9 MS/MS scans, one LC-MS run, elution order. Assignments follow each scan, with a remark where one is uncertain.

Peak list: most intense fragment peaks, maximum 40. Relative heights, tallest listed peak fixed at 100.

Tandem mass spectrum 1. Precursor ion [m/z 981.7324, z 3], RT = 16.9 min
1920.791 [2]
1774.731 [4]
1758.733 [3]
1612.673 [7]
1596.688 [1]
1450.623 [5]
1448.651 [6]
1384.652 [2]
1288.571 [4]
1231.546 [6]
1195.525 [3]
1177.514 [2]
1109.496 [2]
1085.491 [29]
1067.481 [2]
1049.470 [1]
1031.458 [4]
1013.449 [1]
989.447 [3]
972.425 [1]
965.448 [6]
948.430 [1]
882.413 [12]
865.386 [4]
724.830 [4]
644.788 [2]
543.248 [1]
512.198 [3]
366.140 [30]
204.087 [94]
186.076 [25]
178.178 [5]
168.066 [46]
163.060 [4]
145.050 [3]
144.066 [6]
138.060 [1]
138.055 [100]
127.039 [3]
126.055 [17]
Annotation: -
Interpretation: no confident match

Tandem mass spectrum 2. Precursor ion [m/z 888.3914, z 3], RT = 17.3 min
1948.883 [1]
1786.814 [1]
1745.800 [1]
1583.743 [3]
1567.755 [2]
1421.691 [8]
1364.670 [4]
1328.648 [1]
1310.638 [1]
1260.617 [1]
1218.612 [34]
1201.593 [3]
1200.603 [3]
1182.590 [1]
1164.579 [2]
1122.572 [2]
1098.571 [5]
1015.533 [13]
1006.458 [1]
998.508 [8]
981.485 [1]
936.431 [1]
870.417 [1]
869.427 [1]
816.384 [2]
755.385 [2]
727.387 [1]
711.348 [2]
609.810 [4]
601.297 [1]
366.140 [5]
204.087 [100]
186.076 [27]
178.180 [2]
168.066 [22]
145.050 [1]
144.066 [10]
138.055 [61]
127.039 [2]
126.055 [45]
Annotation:
  755.385 b6
  869.427 b7 +N
  601.297 b5-NH3
  727.387 a6
  138.055 ox HexNAc fragment
  144.066 ox HexNAc fragment
  168.066 ox HexNAc-2H2O
  186.076 ox HexNAc-H2O
  204.087 ox HexNAc
  366.140 ox HexHexNAc
  609.810 Y1^2
  711.348 Y2^2
  1015.533 Y0
  1218.612 Y1
  1364.670 Y1+Fuc
  1421.691 Y2
  1567.755 Y2+Fuc
  1583.743 Y3
  1745.800 Y4
Interpretation: VIYQNHN[+1647.6132]K 90%

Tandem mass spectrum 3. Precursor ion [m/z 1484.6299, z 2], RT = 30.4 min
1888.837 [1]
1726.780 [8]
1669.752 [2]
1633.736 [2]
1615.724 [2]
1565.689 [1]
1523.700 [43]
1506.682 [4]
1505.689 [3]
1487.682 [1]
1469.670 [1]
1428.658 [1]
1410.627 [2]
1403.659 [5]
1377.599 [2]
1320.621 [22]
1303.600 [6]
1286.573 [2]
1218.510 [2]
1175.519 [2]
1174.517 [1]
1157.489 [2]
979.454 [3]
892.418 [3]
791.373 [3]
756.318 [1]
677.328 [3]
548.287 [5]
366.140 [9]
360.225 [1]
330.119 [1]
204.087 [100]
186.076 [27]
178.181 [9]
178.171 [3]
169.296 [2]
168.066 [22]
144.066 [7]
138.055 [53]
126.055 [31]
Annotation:
  360.225 y3 +NVK
  548.287 y5 +GM
  677.328 y6 +E
  791.373 y7 +N
  892.418 y8 +T
  979.454 y9 +S
  1174.517 b11
  756.318 b7-NH3
  1157.489 b11-NH3
  138.055 ox HexNAc fragment
  144.066 ox HexNAc fragment
  168.066 ox HexNAc-2H2O
  186.076 ox HexNAc-H2O
  204.087 ox HexNAc
  366.140 ox HexHexNAc
  1320.621 Y0
  1523.700 Y1
  1669.752 Y1+Fuc
  1726.780 Y2
  1888.837 Y3
  1175.519 b11 13C
Interpretation: INNSTNEGMNVK plus an N-glycan of composition HexNAc5Hex3Fuc1 (+1647.613 Da), site not determined 90%

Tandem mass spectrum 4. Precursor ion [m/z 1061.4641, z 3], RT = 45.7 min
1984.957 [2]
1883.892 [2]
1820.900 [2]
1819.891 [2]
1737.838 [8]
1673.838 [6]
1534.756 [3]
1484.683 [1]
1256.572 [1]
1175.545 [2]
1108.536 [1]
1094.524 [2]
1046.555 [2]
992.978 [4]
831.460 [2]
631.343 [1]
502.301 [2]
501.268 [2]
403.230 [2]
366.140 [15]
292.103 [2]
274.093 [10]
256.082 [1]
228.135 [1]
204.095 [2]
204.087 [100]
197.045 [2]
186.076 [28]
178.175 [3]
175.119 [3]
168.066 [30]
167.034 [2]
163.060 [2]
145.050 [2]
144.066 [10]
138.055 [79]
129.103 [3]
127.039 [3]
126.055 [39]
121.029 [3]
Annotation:
  175.119 y1 +R
  403.230 y3 +LD
  502.301 y4 +V
  631.343 y5 +E
  831.460 y7 +SI
  1046.555 y9 +SQ
  228.135 b2 +VQ
  138.055 ox HexNAc fragment
  144.066 ox HexNAc fragment
  168.066 ox HexNAc-2H2O
  186.076 ox HexNAc-H2O
  204.087 ox HexNAc
  366.140 ox HexHexNAc
  1534.756 Y0
  1737.838 Y1
  1883.892 Y1+Fuc
Interpretation: VQNM[+15.9949]SQSIEVLDR plus an N-glycan near 1648 Da; its composition is open 90%

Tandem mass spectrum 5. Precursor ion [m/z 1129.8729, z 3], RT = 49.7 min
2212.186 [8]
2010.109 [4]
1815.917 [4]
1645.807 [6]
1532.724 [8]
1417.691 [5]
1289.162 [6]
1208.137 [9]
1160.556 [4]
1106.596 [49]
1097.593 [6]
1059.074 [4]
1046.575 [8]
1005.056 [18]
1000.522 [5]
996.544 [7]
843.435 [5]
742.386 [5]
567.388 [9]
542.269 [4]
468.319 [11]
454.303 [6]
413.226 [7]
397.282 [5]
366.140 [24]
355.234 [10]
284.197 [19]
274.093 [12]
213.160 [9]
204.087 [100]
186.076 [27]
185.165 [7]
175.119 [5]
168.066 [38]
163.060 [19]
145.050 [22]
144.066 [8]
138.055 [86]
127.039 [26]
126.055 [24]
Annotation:
  175.119 y1 +R
  413.226 y3 +HT
  542.269 y4 +E
  742.386 y6 +SL
  843.435 y7 +T
  213.160 b2 +LV
  284.197 b3 +A
  397.282 b4 +I
  468.319 b5 +A
  567.388 b6 +V
  185.165 a2
  138.055 ox HexNAc fragment
  144.066 ox HexNAc fragment
  168.066 ox HexNAc-2H2O
  186.076 ox HexNAc-H2O
  204.087 ox HexNAc
  366.140 ox HexHexNAc
  1005.056 Y0^2
  1106.596 Y1^2
  1208.137 Y2^2
  1289.162 Y3^2
  2212.186 Y1
  355.234 int. VAIA
Interpretation: LVAIAVIDEKNTSLEHTR plus an N-glycan near 1379 Da; its composition is open 90%

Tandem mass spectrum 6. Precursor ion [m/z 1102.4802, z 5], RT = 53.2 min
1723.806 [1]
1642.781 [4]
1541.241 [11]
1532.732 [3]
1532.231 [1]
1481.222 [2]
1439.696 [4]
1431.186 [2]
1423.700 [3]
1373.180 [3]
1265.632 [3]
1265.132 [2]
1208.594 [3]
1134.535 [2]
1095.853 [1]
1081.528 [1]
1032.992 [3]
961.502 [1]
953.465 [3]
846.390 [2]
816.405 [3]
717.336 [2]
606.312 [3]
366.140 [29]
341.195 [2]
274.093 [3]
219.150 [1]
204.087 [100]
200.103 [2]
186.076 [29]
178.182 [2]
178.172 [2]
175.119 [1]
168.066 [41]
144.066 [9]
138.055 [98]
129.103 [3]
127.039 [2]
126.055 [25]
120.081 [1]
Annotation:
  341.195 y3 +HGK
  606.312 y5 +HQ
  961.502 y8 +NQI
  717.336 b6
  816.405 b7 +V
  953.465 b8 +H
  1081.528 b10 +GA
  129.103 y1-H2O
  219.150 a2
  138.055 ox HexNAc fragment
  144.066 ox HexNAc fragment
  168.066 ox HexNAc-2H2O
  186.076 ox HexNAc-H2O
  204.087 ox HexNAc
  366.140 ox HexHexNAc
  1439.696 Y0^2
  1541.241 Y1^2
  1642.781 Y2^2
  1723.806 Y3^2
  120.081 Imm-F
Interpretation: VFFGEHVHGATINFTMENQIHQHGK plus an N-glycan near 2629 Da; its composition is open, taking the precursor as the M+1 isotope peak 90%

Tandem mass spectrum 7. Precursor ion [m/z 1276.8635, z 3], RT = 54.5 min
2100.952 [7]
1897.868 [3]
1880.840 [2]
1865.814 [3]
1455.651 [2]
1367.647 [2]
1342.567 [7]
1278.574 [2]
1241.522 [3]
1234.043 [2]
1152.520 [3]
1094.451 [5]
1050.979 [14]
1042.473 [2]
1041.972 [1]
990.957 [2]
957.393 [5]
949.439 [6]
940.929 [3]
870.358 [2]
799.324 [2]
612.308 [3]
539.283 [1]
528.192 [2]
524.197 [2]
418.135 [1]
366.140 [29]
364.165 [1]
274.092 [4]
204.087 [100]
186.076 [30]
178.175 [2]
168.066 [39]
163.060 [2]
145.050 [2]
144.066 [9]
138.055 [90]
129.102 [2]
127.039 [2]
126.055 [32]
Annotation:
  364.165 y3 +C[+57.0215]GK
  524.197 y4 +C[+57.0215]
  799.324 y6 +FQ
  870.358 y7 +A
  957.393 y8 +S
  1094.451 y9 +H
  1241.522 y10 +F
  1342.567 y11 +T
  1455.651 y12 +I
  129.102 y1-H2O
  539.283 b6-NH3
  138.055 ox HexNAc fragment
  144.066 ox HexNAc fragment
  168.066 ox HexNAc-2H2O
  186.076 ox HexNAc-H2O
  204.087 ox HexNAc
  366.140 ox HexHexNAc
  528.192 ox Hex2HexNAc
  949.439 Y0^2
  1050.979 Y1^2
  1152.520 Y2^2
  1897.868 Y0
  2100.952 Y1
Interpretation: GNGTLITFHSAFQC[+57.0215]C[+57.0215]GK carrying about 1931 Da of N-glycan of unsettled composition 90%

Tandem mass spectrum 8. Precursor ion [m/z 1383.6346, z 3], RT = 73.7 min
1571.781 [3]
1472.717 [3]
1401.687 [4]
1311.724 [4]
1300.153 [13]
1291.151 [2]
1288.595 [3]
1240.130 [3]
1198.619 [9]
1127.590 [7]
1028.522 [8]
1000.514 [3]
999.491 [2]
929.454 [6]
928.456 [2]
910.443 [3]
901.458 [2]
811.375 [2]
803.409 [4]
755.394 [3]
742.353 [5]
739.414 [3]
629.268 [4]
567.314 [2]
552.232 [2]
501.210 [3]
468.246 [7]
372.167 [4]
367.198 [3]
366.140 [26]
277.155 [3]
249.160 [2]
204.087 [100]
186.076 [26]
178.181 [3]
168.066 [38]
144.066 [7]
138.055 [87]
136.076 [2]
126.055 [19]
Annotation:
  367.198 y3 +GYK
  468.246 y4 +T
  567.314 y5 +V
  755.394 y7 +ST
  277.155 b2 +YI
  929.454 b7
  1028.522 b8 +V
  1127.590 b9 +V
  1198.619 b10 +A
  249.160 a2
  901.458 a7
  138.055 ox HexNAc fragment
  144.066 ox HexNAc fragment
  168.066 ox HexNAc-2H2O
  186.076 ox HexNAc-H2O
  204.087 ox HexNAc
  366.140 ox HexHexNAc
  1300.153 Y1^2
  1401.687 Y2^2
  136.076 Imm-Y
Interpretation: YIITWDHVVALSNESTVTGYK carrying about 1753 Da of N-glycan of unsettled composition 90%

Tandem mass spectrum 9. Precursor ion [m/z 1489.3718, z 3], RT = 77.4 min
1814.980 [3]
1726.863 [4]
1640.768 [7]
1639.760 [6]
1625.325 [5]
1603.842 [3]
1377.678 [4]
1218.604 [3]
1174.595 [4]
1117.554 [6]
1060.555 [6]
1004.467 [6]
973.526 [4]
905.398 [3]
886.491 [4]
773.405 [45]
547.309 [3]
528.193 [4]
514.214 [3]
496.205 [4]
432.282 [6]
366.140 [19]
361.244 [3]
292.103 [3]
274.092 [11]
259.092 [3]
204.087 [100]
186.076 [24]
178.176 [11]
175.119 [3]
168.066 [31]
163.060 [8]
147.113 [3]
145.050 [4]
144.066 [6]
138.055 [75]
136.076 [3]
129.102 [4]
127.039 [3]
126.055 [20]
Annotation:
  147.113 y1 +K
  361.244 y3 +TI
  432.282 y4 +A
  547.309 y5 +D
  773.405 y7 +PE
  886.491 y8 +I
  973.526 y9 +S
  1060.555 y10 +S
  1174.595 y11 +N
  905.398 b8
  1004.467 b9 +V
  1117.554 b10 +I
  1218.604 b11 +T
  1639.760 b15
  129.102 y1-H2O
  138.055 ox HexNAc fragment
  144.066 ox HexNAc fragment
  168.066 ox HexNAc-2H2O
  186.076 ox HexNAc-H2O
  204.087 ox HexNAc
  366.140 ox HexHexNAc
  528.193 ox Hex2HexNAc
  1625.325 Y0^2
  1726.863 Y1^2
  514.214 int. PEDAT
  136.076 Imm-Y
  1640.768 b15 13C
Interpretation: VEFDDKGNVITSYGNPILLNSSIPEDATIK plus an N-glycan near 1216 Da; its composition is open 90%

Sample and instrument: The study develops StrucGP, an algorithm for interpreting site-specific N-glycan structures on intact glycopeptides from tandem mass spectra. Intact glycopeptides from mouse brain, Drosophila cells and a mixture of four standard glycoproteins were analysed, using different combinations of desalting and enrichment columns and exoglycosidase digestions (sialidase, fucosidase, hexosaminidase, galactosidase) to validate the structure assignments. Sample conditions: organism: Mus musculus; material: brain; treatment: untreated; extract: MAX glycopeptide enrichment. The enzyme used for digestion was trypsin. Instrument: Orbitrap Fusion Lumos (fragmentation by HCD).